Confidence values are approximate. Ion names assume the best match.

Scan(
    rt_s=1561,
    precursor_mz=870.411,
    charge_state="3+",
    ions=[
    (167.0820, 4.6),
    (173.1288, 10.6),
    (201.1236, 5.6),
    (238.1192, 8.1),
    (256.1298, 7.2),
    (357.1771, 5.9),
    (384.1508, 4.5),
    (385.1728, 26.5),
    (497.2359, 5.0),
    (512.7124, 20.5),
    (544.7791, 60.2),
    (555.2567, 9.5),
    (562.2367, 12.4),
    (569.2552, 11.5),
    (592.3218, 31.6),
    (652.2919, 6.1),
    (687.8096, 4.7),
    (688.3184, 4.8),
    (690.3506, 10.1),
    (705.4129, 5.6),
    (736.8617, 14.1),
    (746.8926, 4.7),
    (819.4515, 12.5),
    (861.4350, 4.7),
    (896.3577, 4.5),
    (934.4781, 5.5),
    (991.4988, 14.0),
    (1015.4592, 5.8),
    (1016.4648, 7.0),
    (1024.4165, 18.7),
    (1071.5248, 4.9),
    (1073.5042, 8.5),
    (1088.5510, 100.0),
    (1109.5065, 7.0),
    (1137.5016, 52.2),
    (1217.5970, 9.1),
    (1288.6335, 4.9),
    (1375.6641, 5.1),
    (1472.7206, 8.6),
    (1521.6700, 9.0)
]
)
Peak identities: y5 at 592.3218; y6 at 705.4129; y7 at 819.4515; y8 at 934.4781; y9 at 991.4988; y10 at 1088.5510; y10^2 at 544.7791; y11 at 1217.5970; y12 at 1288.6335; y13 at 1375.6641; y14 at 1472.7206; y14^2 at 736.8617; b2 at 201.1236; b7 at 896.3577; b8 at 1024.4165; b8^2 at 512.7124; b9 at 1137.5016; b9^2 at 569.2552; b13 at 1521.6700; y10-NH3 at 1071.5248; b9-CH4SO at 1073.5042; b11-H2O^2 at 652.2919; b12-H2O^2 at 687.8096; a2 at 173.1288; a9 at 1109.5065; int. PSA-H2O at 238.1192; int. PSA at 256.1298; int. PGDN at 384.1508; int. PSAE at 385.1728; int. PGDNI at 497.2359
Best match: TVEM[+15.9949]H[+15.9949]HEQLPSAEPGDNIGFNVR [30%]; alternatively TVEM[+15.9949]HH[+15.9949]EQLPSAEPGDNIGFNVR [30%]; alternatively TVEMH[+15.9949]H[+15.9949]EQLPSAEPGDNIGFNVR [15%]

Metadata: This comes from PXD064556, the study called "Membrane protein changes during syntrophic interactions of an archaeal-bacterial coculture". The study covers Nitratidesulfovibrio vulgaris str. Hildenborough and Methanococcus maripaludis S2. The sample: treatment: monoculture; material: whole cells; medium: CCMA medium, anaerobic, 37 °C; time: stationary phase. Protease used: trypsin. Measured on Orbitrap Exploris 480 (HCD).